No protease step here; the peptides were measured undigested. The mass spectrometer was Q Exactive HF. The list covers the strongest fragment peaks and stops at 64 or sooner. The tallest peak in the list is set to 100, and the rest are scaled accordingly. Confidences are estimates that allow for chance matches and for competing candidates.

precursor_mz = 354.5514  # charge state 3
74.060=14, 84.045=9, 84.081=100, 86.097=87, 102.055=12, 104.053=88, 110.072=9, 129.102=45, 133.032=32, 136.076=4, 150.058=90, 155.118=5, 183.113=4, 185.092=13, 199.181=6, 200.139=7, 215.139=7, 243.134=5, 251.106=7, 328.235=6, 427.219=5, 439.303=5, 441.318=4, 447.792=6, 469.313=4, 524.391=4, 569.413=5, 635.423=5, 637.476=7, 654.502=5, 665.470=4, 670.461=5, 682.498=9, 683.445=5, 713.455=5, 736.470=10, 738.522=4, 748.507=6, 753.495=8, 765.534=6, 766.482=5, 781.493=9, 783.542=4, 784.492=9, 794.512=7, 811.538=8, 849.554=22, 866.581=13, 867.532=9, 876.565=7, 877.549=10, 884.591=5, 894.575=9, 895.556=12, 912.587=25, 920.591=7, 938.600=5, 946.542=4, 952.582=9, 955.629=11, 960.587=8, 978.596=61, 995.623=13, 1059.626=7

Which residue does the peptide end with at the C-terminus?
Methionine, symbol M.

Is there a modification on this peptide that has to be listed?
None to report.

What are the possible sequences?
KAKKIIETM (99%)

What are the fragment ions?
ion	m/z
Imm-T	74.06
Imm-E-H2O	84.05
Imm-K-NH3	84.08
Imm-L/I	86.10
Imm-E	102.06
Imm-M	104.05
y1	150.06
b2-NH3	183.11
b2	200.14
int IE-CO	215.14
int IE	243.13
y2	251.11
b3	328.24
b4-NH3	439.30
int AKKI	441.32
b8-H2O 2+	447.79
b5	569.41
a6	654.50
b6-NH3	665.47
b6	682.50
a7	783.54
b7-NH3	794.51
b7	811.54
a8	884.59
b8-H2O	894.58
b8-NH3	895.56
b8	912.59